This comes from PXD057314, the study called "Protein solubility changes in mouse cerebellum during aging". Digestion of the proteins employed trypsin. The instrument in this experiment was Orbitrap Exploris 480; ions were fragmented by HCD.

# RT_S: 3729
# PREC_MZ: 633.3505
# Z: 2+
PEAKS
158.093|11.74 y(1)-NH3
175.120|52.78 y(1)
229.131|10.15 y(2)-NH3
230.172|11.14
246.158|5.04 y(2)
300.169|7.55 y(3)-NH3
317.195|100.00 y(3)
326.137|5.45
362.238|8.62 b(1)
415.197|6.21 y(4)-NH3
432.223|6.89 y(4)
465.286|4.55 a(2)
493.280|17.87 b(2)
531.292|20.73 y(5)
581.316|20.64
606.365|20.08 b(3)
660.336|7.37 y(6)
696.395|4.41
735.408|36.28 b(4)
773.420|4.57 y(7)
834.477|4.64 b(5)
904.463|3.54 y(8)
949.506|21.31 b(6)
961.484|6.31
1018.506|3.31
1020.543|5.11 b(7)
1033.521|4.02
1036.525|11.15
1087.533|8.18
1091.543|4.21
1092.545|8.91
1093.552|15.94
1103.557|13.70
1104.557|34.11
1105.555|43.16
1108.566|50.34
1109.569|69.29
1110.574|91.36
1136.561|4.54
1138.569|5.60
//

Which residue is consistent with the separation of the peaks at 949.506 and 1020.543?
Between the peaks lies a gap of 71.037, matching alanine (A), for which the residue mass is 71.037.

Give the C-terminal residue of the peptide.
That is arginine (R).

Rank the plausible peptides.
  [TMTpro]-GMIEVDAAR, very strong

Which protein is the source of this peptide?
Serine/threonine-protein kinase BRSK2 (Brsk2, Q69Z98), residues 250 to 258.

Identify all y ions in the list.
y1, y2, y3, y4, y5, y6, y7 and y8.